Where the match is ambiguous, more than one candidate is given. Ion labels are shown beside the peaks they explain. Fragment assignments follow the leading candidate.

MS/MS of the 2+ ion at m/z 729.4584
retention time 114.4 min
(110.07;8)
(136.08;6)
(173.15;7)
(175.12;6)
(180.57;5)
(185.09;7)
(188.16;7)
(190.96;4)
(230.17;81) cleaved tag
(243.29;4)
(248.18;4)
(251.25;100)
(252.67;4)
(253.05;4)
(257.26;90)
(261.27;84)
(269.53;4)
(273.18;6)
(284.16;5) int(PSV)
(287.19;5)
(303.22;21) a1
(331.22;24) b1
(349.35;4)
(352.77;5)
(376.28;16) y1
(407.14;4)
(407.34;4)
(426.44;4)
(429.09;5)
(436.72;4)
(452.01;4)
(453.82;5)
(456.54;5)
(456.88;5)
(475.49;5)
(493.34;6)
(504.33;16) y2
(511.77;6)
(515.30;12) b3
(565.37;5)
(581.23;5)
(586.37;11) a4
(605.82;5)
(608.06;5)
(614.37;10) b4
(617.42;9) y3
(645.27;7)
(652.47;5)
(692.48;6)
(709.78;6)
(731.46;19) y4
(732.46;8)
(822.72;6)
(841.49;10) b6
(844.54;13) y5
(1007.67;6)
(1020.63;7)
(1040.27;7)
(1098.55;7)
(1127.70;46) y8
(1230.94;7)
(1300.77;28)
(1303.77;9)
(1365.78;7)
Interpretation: (tmt)-TPSVINLQK(tmt) (very high)
Matched intensity: 35%
Cleavages seen: 7 of 8
Protein: MYND-type domain-containing protein (MGAL_10B073204, A0A8B6EJE9)
Measured neutral mass: 1456.902 Da

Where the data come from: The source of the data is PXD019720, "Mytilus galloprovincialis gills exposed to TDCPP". Sample organism: Mytilus galloprovincialis. The sample: run type: fraction series; material: gills; mixed conditions: control, solvent control (acetone) and TDCPP 10 µg/L at 7 and 28 days; extract: high pH reversed-phase peptide fraction; fraction: fraction 7. Proteolysis: trypsin. Instrument of acquisition: LTQ Orbitrap Elite.